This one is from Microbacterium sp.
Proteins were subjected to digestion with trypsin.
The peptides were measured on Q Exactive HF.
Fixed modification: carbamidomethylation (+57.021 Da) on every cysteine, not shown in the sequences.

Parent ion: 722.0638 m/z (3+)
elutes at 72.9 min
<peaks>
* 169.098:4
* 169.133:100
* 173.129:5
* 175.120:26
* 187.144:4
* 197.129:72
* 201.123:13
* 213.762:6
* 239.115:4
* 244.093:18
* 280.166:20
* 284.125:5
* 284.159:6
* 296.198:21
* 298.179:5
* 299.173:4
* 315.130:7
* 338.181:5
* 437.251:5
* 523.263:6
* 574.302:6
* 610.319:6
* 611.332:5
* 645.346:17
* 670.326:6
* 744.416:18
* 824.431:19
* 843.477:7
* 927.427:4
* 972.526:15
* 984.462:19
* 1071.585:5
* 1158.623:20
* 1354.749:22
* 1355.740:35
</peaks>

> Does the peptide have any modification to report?
No, none to report.

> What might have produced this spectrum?
LSPVVGADAPVSVEVVAHVYR [99%]

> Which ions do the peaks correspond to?
  175.120 y1
  338.181 y2
  437.251 y3
  574.302 y4
  645.346 y5
  744.416 y6
  843.477 y7
  972.526 y8
  1071.585 y9
  1158.623 y10
  1354.749 y12
  201.123 b2
  298.179 b3
  280.166 b3-H2O
  173.129 a2
  244.093 int. GAD
  284.125 int. DAP
  284.159 int. SPV
  296.198 int. PVV
  315.130 int. GADA

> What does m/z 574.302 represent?
m/z 574.302 is due to y4, that is, the last 4 residues (HVYR), charge 1+.

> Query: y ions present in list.
y1, y2, y3, y4, y5, y6, y7, y8, y9, y10 and y12.